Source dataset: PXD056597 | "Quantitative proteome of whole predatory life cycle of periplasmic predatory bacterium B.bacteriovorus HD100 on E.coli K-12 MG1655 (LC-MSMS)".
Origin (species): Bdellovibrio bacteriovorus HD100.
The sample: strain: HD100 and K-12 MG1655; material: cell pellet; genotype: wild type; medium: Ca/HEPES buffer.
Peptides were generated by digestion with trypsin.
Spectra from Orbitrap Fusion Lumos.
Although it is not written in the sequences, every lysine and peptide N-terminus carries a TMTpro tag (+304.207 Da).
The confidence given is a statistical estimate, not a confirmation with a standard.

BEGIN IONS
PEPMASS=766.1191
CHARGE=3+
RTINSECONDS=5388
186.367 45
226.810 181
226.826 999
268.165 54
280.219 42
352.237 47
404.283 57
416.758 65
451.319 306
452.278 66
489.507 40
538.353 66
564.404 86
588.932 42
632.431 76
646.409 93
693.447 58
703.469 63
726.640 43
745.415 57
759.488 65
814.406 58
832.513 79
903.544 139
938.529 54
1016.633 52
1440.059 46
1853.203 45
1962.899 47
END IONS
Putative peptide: ITLAEALTLQNMEIK
Estimated confidence: 99%
Molecular formula: C90[13C]14H180N20[15N]4O30S; Calculated monoisotopic mass: 2295.3369 Da; Matched intensity: 30%; Cleavages seen: 9 of 14; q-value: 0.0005; Taxon: Bdellovibrio bacteriovorus
Marked peaks: 451.319 y1 | 564.404 y2 | 632.431 b3 | 693.447 y3 | 703.469 b4 | 832.513 b5 | 903.544 b6 | 938.529 y5 | 1016.633 b7